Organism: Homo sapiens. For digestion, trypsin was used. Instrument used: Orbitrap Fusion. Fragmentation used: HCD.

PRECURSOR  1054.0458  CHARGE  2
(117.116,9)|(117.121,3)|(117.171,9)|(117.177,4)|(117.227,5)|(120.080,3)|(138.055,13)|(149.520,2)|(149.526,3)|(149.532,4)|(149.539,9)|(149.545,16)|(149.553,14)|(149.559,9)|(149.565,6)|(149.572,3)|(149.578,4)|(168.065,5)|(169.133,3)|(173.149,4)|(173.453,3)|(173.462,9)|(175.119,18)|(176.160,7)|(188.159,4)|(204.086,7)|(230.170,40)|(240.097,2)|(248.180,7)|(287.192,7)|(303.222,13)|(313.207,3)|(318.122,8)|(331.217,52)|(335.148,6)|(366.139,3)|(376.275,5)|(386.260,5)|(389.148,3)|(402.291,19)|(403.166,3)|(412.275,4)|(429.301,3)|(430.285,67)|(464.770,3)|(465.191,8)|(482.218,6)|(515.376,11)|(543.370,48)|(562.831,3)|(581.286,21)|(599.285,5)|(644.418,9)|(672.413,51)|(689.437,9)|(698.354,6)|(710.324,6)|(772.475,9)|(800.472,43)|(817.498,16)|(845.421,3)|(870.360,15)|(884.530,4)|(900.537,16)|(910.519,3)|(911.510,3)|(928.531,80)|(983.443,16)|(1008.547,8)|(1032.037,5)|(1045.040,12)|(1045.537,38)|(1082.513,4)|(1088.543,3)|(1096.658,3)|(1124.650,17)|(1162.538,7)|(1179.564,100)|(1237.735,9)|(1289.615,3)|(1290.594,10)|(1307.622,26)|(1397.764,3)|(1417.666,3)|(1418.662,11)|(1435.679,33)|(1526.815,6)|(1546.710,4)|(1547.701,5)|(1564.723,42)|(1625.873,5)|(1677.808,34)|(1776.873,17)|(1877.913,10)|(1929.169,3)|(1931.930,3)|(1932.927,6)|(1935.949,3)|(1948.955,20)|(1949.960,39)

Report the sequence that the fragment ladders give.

Charge 2+ and m/z 1054.0458 put the neutral mass of the precursor at 2106.077 Da.

y ions read from the C-terminal end; the starting point is water plus a proton (19.018):
y1 175.119: +156.101 = R
y2 335.148: +160.029 = C(+57.02)
y3 482.218: +147.070 = F
y4 581.286: +99.068 = V
y5 710.324: +129.038 = E
y6 870.360: +160.036 = C(+57.02)
y7 983.443: +113.083 = L/I
y8 1082.513: +99.070 = V
y9 1179.564: +97.051 = P
y10 1307.622: +128.058 = Q
y11 1435.679: +128.057 = Q
y12 1564.723: +129.044 = E
y13 1677.808: +113.085 = L/I
y14 1776.873: +99.065 = V
From: last y ion; to: whole peptide (MH+); difference: 330.21 = T with the terminal +229.16

We read the b series from the N-terminus, starting from a proton (1.007):
b1 331.217: +330.210 = T with the terminal +229.16
b2 430.285: +99.068 = V
b3 543.370: +113.085 = L/I
b4 672.413: +129.043 = E
b5 800.472: +128.059 = Q
b6 928.531: +128.059 = Q
b8 1124.650: +196.119 = a gap (could be P + V, in either order)
b9 1237.735: +113.085 = L/I
b10 1397.764: +160.029 = C(+57.02)
b11 1526.815: +129.051 = E
b12 1625.873: +99.058 = V
End of the b ladder to MH+ - H2O: 463.20 = a stretch of undetermined residues

With a calculated mass of 2106.080 Da, [TMT6plex]-TVIEQQPVLC[Carbamidomethyl]EVFC[Carbamidomethyl]R is the matched peptide. Telling L from I takes more than these masses.

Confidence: 99%
Fragment assignments:
y1: 175.119
y2: 335.148
y3: 482.218
y4: 581.286
y5: 710.324
y6: 870.360
y7: 983.443
y8: 1082.513
y9: 1179.564
y10: 1307.622
y11: 1435.679
y12: 1564.723
y13: 1677.808
y14: 1776.873
b1: 331.217
b2: 430.285
b3: 543.370
b4: 672.413
b5: 800.472
b6: 928.531
b8: 1124.650
b9: 1237.735
b10: 1397.764
b11: 1526.815
b12: 1625.873
y2-NH3: 318.122
y3-NH3: 465.191
y9-NH3: 1162.538
y10-H2O: 1289.615
y10-NH3: 1290.594
y11-H2O: 1417.666
y11-NH3: 1418.662
y12-H2O: 1546.710
y12-NH3: 1547.701
b2-H2O: 412.275
b6-H2O: 910.519
b6-NH3: 911.510
b7-NH3: 1008.547
a1: 303.222
a2: 402.291
a3: 515.376
a4: 644.418
a5: 772.475
a6: 900.537
a8: 1096.658
parent-H2O^2+: 1045.040
parent-NH3^2+: 1045.537
int C[Carbamidomethyl]EV: 389.148
int LC[Carbamidomethyl]E: 403.166
int PVLC[Carbamidomethyl]E: 599.285
int PVLC[Carbamidomethyl]EV: 698.354
imm. F: 120.080
whole tag: 230.170